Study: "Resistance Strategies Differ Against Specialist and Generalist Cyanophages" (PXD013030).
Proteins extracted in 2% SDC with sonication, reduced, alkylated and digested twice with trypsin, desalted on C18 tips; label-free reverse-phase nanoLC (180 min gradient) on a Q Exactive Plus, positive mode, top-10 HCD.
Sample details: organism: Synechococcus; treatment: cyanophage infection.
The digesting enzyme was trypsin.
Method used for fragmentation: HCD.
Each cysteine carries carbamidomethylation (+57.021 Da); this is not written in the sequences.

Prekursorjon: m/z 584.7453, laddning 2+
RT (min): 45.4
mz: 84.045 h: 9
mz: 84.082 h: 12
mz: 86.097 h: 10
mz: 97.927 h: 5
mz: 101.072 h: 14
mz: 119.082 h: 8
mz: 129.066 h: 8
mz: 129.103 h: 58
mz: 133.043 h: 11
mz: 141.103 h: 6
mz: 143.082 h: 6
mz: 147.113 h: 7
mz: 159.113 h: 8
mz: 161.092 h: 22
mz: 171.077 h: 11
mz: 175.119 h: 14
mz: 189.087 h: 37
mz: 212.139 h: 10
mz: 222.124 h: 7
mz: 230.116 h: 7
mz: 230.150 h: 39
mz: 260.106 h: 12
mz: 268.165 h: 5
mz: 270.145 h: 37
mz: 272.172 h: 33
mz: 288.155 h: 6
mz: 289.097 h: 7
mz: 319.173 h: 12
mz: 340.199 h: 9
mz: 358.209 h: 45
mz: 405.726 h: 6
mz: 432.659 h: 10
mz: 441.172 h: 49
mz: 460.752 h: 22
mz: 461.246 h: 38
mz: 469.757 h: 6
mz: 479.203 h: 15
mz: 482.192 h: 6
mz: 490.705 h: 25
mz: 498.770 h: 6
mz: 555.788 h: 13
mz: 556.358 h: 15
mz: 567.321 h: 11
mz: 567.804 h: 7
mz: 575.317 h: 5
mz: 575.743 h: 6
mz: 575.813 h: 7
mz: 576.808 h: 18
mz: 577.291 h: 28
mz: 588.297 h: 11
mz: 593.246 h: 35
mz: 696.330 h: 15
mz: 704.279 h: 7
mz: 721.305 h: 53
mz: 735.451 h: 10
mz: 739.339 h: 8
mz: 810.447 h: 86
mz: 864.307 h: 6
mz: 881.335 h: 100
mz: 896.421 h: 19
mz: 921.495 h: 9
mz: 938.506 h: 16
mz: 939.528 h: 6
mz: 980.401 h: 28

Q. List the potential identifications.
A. {"TSVCQNCGSR": "99%"}

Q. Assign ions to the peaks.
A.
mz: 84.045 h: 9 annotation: imm(Q-NH3)
mz: 84.082 h: 12 annotation: n/a
mz: 86.097 h: 10 annotation: n/a
mz: 97.927 h: 5 annotation: n/a
mz: 101.072 h: 14 annotation: imm(Q)
mz: 119.082 h: 8 annotation: n/a
mz: 129.066 h: 8 annotation: n/a
mz: 129.103 h: 58 annotation: n/a
mz: 133.043 h: 11 annotation: imm(C(cam))
mz: 141.103 h: 6 annotation: n/a
mz: 143.082 h: 6 annotation: n/a
mz: 147.113 h: 7 annotation: n/a
mz: 159.113 h: 8 annotation: n/a
mz: 161.092 h: 22 annotation: a2+
mz: 171.077 h: 11 annotation: b2-H2O+
mz: 175.119 h: 14 annotation: y1+
mz: 189.087 h: 37 annotation: b2+
mz: 212.139 h: 10 annotation: n/a
mz: 222.124 h: 7 annotation: n/a
mz: 230.116 h: 7 annotation: n/a
mz: 230.150 h: 39 annotation: n/a
mz: 260.106 h: 12 annotation: internal VC
mz: 268.165 h: 5 annotation: n/a
mz: 270.145 h: 37 annotation: b3-H2O+
mz: 272.172 h: 33 annotation: n/a
mz: 288.155 h: 6 annotation: b3+
mz: 289.097 h: 7 annotation: internal CQ
mz: 319.173 h: 12 annotation: y3+
mz: 340.199 h: 9 annotation: n/a
mz: 358.209 h: 45 annotation: n/a
mz: 405.726 h: 6 annotation: n/a
mz: 432.659 h: 10 annotation: y7-NH3++
mz: 441.172 h: 49 annotation: y7++
mz: 460.752 h: 22 annotation: n/a
mz: 461.246 h: 38 annotation: n/a
mz: 469.757 h: 6 annotation: n/a
mz: 479.203 h: 15 annotation: y4+
mz: 482.192 h: 6 annotation: y8-NH3++
mz: 490.705 h: 25 annotation: y8++
mz: 498.770 h: 6 annotation: n/a
mz: 555.788 h: 13 annotation: n/a
mz: 556.358 h: 15 annotation: n/a
mz: 567.321 h: 11 annotation: n/a
mz: 567.804 h: 7 annotation: n/a
mz: 575.317 h: 5 annotation: n/a
mz: 575.743 h: 6 annotation: prec-H2O++
mz: 575.813 h: 7 annotation: n/a
mz: 576.808 h: 18 annotation: n/a
mz: 577.291 h: 28 annotation: n/a
mz: 588.297 h: 11 annotation: n/a
mz: 593.246 h: 35 annotation: y5+
mz: 696.330 h: 15 annotation: n/a
mz: 704.279 h: 7 annotation: y6-NH3+
mz: 721.305 h: 53 annotation: y6+
mz: 735.451 h: 10 annotation: n/a
mz: 739.339 h: 8 annotation: n/a
mz: 810.447 h: 86 annotation: n/a
mz: 864.307 h: 6 annotation: y7-NH3+
mz: 881.335 h: 100 annotation: y7+
mz: 896.421 h: 19 annotation: n/a
mz: 921.495 h: 9 annotation: n/a
mz: 938.506 h: 16 annotation: n/a
mz: 939.528 h: 6 annotation: n/a
mz: 980.401 h: 28 annotation: y8+